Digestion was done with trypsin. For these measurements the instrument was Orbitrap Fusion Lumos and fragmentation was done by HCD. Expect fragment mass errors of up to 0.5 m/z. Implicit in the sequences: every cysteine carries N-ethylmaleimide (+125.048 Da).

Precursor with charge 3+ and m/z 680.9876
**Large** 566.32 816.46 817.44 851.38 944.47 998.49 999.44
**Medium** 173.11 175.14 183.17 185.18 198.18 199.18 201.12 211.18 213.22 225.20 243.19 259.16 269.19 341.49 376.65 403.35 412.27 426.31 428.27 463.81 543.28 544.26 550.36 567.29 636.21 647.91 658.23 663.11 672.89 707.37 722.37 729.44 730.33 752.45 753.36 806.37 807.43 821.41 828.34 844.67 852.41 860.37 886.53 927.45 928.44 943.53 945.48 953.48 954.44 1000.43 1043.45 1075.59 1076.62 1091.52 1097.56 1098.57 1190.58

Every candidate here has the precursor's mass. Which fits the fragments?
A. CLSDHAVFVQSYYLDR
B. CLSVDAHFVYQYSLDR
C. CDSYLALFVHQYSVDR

Answer: A, CLSDHAVFVQSYYLDR. Per candidate, the matched b and y ions number 16 for A, 9 for B and 3 for C.

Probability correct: 99%
Peak identities:
* 175.14 = y1
* 201.12 = a1
* 376.65 = b6(2+)
* 403.35 = y3
* 426.31 = b7(2+)
* 544.26 = b4
* 566.32 = y4
* 567.29 = y4 M+1
* 647.91 = b11-18(2+)
* 729.44 = y5
* 730.33 = y5 M+1
* 752.45 = b6
* 753.36 = b6 M+1
* 816.46 = y6
* 817.44 = y6 M+1
* 851.38 = b7
* 852.41 = b7 M+1
* 927.45 = y7-17
* 928.44 = y7-17 M+1
* 944.47 = y7
* 945.48 = y7 M+1
* 998.49 = b8
* 999.44 = b8 M+1
* 1043.45 = y8
* 1097.56 = b9
* 1098.57 = b9 M+1
* 1190.58 = y9